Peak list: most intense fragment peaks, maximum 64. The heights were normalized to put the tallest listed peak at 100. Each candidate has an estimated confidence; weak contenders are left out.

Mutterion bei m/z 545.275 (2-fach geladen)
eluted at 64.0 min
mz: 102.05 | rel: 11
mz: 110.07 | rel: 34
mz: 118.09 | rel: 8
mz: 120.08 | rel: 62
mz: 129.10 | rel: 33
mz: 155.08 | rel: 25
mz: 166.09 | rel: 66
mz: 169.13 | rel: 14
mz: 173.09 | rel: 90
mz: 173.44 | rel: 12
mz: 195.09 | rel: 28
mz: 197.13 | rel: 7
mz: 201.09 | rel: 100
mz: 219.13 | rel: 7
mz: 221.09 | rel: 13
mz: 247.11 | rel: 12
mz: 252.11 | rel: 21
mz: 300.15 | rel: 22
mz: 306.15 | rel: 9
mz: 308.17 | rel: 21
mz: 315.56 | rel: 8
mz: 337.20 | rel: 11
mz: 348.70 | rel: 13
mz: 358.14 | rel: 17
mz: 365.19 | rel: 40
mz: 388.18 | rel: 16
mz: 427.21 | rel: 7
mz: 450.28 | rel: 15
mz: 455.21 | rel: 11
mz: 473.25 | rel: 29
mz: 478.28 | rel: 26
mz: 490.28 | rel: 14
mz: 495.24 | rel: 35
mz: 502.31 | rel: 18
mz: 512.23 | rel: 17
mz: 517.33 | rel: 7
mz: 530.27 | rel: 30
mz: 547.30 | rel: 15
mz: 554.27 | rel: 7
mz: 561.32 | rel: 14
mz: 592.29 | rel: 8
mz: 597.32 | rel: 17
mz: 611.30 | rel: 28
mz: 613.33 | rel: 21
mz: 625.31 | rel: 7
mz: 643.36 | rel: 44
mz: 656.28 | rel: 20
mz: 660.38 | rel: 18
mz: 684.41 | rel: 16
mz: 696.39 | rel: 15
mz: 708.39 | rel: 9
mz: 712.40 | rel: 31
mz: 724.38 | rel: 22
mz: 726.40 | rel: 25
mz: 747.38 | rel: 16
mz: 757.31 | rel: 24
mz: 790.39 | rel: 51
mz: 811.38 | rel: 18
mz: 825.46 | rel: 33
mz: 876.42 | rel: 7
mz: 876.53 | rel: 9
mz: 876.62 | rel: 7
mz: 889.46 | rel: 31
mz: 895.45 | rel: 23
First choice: AEVM[Oxidation]LGHGLF, probability 99%
Modified residues: oxidation on M4
Molecular formula: C49H76N12O14S
Theoretical neutral mass: 1088.5325 Da
Explained intensity: 52%
Cleavages seen: 7 of 9
Species: Homo sapiens
Neutral mass: 1088.535 Da
Annotation: {"y1": 166.09, "y4": 473.25, "y5": 530.27, "y6": 643.36, "y7": 790.39, "y8": 889.46, "b2": 201.09, "b3": 300.15, "b8": 811.38, "y7-CH4SO": 726.40, "y8-CH4SO": 825.46, "b8-CH4SO": 747.38, "a2": 173.09, "internal GHG": 252.11, "internal LGH": 308.17, "internal LGHG": 365.19, "internal M[Oxidation]LGH": 455.21, "imm(H)": 110.07, "imm(F)": 120.08}

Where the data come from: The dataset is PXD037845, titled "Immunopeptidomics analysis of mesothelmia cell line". The sample comes from Homo sapiens. Digestion protocol: none (no protease). Note that the instrument was Orbitrap Fusion.